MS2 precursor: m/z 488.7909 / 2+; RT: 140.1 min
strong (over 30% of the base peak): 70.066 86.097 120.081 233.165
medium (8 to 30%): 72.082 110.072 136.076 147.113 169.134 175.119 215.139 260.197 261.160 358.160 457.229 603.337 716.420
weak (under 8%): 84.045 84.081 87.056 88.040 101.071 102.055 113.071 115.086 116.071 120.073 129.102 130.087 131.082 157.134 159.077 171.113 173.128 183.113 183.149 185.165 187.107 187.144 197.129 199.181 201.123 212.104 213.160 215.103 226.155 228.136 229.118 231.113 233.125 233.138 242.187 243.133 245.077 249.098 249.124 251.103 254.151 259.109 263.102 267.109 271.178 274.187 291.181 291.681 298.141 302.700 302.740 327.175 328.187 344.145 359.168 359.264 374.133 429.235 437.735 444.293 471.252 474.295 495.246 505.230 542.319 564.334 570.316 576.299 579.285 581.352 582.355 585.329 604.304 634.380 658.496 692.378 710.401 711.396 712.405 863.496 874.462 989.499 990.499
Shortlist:
1) LFLEDVLK, very strong, 99%
Theoretical neutral mass: 975.5641 Da
Precursor error: +3.2 ppm
Matched intensity: 64%
Protein: CAB39 protein (CELE_F56A8.9, C0P287)
Location: 82-89
Observed mass: 975.567 Da
Order not shown by the fragments: none
Fragment ions: 147.113 y(1), 260.197 y(2), 359.264 y(3), 474.295 y(4), 603.337 y(5), 716.420 y(6), 863.496 y(7), 261.160 b(2), 129.102 y(1)-18, 130.087 y(1)-17, 242.187 y(2)-18, 585.329 y(5)-18, 233.165 a(2), 185.165 int. VL-28, 187.107 int. DV-28, 213.160 int. VL, 215.103 int. DV, 215.139 int. LE-28, 243.133 int. LE, 245.077 int. ED, 328.187 int. DVL, 344.145 int. EDV, 358.160 int. LED, 457.229 int. LEDV, 505.230 int. FLED, 72.082 immonium V, 84.045 immonium E-18, 84.081 immonium K-17, 86.097 immonium L/I, 88.040 immonium D, 102.055 immonium E, 120.081 immonium F

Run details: Species in the dataset: Caenorhabditis elegans and Homo sapiens. Protease for the digest: trypsin. The fragmentation method was HCD, and the measurements were made on Q Exactive HF.